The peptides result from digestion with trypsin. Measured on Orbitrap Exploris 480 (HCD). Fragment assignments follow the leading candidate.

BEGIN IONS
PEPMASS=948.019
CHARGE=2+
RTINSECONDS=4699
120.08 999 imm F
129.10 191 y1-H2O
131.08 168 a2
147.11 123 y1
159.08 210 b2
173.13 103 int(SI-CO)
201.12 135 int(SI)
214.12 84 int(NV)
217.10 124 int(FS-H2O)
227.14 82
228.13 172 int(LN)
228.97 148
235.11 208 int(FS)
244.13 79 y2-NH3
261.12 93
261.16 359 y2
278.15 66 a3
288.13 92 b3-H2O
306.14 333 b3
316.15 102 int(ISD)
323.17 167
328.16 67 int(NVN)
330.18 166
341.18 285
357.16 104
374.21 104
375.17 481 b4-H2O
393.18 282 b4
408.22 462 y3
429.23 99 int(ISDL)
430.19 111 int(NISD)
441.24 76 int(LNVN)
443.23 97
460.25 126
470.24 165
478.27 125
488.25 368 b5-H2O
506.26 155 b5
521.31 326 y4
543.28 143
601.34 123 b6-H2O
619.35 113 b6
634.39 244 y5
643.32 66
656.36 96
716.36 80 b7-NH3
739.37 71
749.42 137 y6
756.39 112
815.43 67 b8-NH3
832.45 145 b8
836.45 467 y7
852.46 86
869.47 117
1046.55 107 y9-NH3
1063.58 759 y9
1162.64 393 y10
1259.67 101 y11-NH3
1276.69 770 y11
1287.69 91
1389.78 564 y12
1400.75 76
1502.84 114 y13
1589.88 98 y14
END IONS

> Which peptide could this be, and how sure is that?
SAFSILNVNISDLLFNK (very high)

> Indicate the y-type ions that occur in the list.
y1, y2, y3, y4, y5, y6, y7, y9, y10, y11, y12, y13 and y14.

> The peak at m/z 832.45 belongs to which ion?
The ion at m/z 832.45 is b8, corresponding to the first 8 residues (SAFSILNV), charge 1+.

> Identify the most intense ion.
The m/z 120.08 peak is imm F, meaning the immonium ion of phenylalanine.

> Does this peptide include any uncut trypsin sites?
None.